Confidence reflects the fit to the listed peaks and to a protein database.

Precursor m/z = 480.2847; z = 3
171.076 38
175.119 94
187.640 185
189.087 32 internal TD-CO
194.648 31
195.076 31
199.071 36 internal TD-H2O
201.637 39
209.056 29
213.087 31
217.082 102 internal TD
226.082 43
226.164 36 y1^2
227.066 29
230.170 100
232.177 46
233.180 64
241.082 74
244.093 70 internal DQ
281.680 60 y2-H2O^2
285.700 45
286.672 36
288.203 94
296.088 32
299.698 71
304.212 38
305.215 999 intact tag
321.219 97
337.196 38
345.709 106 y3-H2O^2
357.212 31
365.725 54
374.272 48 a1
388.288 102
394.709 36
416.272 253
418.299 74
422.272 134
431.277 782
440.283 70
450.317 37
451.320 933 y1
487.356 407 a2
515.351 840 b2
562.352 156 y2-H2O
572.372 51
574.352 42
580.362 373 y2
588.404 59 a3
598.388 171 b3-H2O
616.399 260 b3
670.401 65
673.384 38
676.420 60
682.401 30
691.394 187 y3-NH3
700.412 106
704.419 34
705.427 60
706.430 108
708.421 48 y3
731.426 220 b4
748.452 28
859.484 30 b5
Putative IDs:
- (tmtpro)-PLTDQEK(tmtpro) | 95%
Formula: C51[13C]14H109N11[15N]4O20
Precursor error: -0.1 ppm
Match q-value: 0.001
Measured neutral mass: 1437.832 Da

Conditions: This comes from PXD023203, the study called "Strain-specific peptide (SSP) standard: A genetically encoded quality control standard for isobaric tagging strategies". Species sampled: Mus musculus. Experimental condition: material: liver; mixed channels: liver from 8 mouse strains (129S1/SvImJ, A/J, C57BL/6J, CAST/EiJ, NOD/ShiLtJ, NZO/HlLtJ, PWK/PhJ, WSB/EiJ). The proteins underwent trypsin digestion. Instrument: Orbitrap Eclipse (fragmentation by HCD).